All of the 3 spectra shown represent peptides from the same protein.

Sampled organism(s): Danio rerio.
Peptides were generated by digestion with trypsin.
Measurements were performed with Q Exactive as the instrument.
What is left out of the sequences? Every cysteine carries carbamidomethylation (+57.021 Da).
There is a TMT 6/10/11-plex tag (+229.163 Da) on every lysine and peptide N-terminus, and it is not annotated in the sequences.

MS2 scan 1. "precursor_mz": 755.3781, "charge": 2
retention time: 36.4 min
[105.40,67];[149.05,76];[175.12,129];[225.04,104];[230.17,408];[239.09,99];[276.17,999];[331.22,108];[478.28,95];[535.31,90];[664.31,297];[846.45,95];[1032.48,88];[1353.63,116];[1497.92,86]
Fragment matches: y2 at 276.17; whole tag at 230.17; y5 at 664.31; y1 at 175.12; b1 at 331.22; b2 at 478.28; b6 at 846.45; b3 at 535.31; y9 at 1032.48
Leading candidate: TFGPVDCLDTR
Confidence: 0.99
Other contenders: -

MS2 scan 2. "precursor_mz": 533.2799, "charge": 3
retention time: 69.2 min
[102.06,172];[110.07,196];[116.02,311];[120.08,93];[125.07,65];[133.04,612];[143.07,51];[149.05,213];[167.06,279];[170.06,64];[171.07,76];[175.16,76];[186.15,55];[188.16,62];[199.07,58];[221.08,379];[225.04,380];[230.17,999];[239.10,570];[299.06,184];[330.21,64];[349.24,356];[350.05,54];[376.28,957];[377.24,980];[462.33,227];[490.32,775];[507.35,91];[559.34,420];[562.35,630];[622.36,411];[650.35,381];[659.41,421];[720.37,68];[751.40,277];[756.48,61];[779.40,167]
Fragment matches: whole tag at 230.17; b1 at 377.24; y1 at 376.28; b2 at 490.32; y2 at 562.35; immonium C(cam) at 133.04; y3 at 659.41; a3 at 622.36; b3 at 650.35; a1 at 349.24; a4 at 751.40; a2 at 462.33; immonium E at 102.06; b4 at 779.40; immonium F at 120.08; y3++ at 330.21
Leading candidate: FLCECPWK
Confidence: 0.99
Other contenders: -

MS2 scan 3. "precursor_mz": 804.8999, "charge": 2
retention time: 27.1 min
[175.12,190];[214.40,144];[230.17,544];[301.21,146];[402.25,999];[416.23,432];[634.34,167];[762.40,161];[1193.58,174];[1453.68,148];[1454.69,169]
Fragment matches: y4 at 402.25; whole tag at 230.17; b2 at 416.23; y1 at 175.12; y11 at 1193.58; b4 at 634.34; b5 at 762.40; b1 at 301.21
Leading candidate: ADFAQACVDAGVR
Confidence: 0.99
Other contenders: -

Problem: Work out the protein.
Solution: Pyruvate carboxylase (pcxa, A0A0R4IFJ4).

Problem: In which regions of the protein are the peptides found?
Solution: ADFAQACVDAGVR (127-139), FLCECPWK (620-627), TFGPVDCLDTR (1028-1038).

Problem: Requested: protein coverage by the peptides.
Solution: They account for 32 of the protein's 1181 residues (3%).